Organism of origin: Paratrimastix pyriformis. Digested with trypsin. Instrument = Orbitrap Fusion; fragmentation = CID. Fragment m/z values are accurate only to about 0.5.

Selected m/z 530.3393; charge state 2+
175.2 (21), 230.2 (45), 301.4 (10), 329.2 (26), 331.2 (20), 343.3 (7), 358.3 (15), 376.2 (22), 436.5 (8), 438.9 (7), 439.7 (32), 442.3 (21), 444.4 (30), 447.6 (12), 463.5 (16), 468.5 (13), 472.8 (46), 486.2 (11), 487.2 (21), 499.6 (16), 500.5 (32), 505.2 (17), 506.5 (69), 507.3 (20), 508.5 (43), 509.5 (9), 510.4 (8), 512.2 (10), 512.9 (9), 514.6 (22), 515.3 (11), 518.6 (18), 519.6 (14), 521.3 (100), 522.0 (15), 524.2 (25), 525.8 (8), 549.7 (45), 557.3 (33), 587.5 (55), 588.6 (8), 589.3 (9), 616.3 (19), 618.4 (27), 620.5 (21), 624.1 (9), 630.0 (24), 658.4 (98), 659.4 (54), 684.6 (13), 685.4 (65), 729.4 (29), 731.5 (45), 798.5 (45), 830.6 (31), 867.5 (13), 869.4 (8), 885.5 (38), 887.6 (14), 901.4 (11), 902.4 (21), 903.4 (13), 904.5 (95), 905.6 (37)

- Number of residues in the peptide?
  Its length is 7 residues.

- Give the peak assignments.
  y1 +R	175.2
y5	616.3
y6 +I	729.4
b1 +[+229.1629]-T	331.2
b3 +II	557.3
b4 +Q	685.4
b5 +L	798.5
b6 +S	885.5
y4-NH3	486.2
b6-H2O	867.5
prec-H2O++	521.3

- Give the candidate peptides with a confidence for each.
  [+229.1629]-TIIQLSR
Match confidence: very high

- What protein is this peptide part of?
  T-complex protein 1 subunit gamma (PAPYR_254, A0ABQ8UV95), residues 81 to 87.

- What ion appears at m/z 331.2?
  Ion: b1. m/z: 331.2. Corresponds to the first residue (T), charge 1+.